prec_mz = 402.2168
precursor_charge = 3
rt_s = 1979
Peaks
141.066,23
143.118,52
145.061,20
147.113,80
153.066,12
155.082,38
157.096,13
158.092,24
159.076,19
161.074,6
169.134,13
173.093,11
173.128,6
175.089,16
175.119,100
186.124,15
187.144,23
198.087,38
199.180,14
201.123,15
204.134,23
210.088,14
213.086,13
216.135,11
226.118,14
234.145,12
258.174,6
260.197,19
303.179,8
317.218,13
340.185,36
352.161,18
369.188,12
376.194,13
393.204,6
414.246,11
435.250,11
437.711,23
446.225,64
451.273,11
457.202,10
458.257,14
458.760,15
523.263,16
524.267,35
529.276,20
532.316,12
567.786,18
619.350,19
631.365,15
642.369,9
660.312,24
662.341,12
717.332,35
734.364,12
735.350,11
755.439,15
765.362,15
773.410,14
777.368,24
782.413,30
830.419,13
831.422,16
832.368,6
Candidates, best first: {"DGMERKDLLK": "secure"}
PTMs: none
Explained intensity: 15%
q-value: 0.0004
Observed mass: 1203.629 Da
Peaks accounted for: a2 = 145.061, y1 = 147.113, y3²⁺ = 187.144, y2 = 260.197, y7²⁺ = 451.273, b6 = 717.332, b7 = 832.368

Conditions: Taxon: Equus caballus. The enzyme used for digestion was trypsin. These are HCD spectra.